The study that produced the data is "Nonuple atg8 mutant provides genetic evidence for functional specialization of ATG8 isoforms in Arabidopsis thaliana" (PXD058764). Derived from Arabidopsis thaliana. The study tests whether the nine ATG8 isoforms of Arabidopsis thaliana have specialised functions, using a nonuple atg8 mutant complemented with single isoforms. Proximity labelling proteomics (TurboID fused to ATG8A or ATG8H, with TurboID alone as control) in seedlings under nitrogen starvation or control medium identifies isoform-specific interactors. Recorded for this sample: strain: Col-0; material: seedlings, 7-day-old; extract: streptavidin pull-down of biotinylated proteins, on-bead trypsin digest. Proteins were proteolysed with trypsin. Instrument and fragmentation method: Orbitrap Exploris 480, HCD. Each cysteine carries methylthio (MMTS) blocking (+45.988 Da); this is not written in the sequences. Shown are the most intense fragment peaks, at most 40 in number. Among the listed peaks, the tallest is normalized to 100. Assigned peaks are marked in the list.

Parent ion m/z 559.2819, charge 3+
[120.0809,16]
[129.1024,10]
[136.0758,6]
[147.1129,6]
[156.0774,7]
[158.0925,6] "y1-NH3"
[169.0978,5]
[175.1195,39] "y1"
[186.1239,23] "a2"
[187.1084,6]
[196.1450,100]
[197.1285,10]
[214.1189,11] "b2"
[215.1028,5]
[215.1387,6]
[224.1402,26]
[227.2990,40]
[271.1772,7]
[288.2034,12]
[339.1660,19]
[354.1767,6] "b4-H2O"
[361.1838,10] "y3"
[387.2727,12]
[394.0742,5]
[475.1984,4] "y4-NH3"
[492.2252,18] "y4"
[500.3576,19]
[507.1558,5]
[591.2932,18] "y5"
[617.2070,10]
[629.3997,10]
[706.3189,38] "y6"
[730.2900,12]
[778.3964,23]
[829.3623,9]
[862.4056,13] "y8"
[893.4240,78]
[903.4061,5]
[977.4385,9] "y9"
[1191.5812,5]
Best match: NVSALTLDGVDVMGER
ID confidence: very high, 99%
Formula: C69H118N20O26S
Theoretical neutral mass: 1674.8247 Da
Error: -0.5 ppm
Bond coverage: 8 of 15
Residues whose order the peaks leave open: N1-V2, S3-L7, G9-V10, G14-E15